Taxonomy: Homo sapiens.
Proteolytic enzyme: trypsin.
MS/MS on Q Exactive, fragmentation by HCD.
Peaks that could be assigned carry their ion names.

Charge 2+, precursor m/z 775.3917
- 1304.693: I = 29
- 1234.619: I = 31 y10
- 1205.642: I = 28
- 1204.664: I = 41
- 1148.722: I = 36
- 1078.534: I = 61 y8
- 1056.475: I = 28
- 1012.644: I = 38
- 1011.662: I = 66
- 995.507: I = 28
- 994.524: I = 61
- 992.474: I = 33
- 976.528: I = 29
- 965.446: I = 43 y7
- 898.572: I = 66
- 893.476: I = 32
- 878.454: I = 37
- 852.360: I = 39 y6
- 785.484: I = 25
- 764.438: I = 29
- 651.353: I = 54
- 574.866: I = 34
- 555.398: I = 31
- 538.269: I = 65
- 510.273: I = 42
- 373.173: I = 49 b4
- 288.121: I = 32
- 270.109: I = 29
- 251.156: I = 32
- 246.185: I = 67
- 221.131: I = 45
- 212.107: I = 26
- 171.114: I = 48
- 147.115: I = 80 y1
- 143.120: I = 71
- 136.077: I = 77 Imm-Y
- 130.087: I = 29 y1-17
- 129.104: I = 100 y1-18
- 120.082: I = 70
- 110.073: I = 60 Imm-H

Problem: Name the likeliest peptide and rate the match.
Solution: DSLGVLIC[+57.0215]YMHNK (very high, 99%)

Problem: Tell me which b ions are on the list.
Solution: b4.

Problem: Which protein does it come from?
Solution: Acyl-coenzyme A thioesterase 9, mitochondrial (ACOT9, Q9Y305), residues 121 to 133.

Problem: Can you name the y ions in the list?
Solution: y1, y6, y7, y8 and y10.

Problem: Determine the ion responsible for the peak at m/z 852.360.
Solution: m/z 852.360: y6, the last 6 residues (CYMHNK), charge 1+.